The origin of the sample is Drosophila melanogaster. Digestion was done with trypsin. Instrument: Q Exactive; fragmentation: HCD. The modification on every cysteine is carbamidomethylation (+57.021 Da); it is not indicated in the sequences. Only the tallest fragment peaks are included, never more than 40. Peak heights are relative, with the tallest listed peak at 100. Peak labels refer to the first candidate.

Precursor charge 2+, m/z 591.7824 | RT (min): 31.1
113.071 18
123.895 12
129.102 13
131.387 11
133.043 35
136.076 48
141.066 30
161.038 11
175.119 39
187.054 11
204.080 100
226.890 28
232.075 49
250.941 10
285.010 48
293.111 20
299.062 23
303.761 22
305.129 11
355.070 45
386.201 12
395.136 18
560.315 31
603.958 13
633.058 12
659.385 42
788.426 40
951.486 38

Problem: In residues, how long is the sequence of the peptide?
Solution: It has 10 residues.

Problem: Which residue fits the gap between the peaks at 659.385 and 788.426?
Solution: gap=129.041; residue=glutamate (E); residue mass=129.043

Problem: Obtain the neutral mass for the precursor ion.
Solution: 1181.550 Da; that is (m/z − 1.00728) times 2.

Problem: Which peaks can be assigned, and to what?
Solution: 204.080 is a2; 232.075 is b2; 136.076 is immonium Y; 659.385 is y6; 788.426 is y7; 175.119 is y1; 951.486 is y8; 133.043 is a1; 560.315 is y5; 293.111 is internal YE; 395.136 is b3; 386.201 is y7-NH3(2+)

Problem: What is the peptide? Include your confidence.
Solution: CAYEVTNAVR - high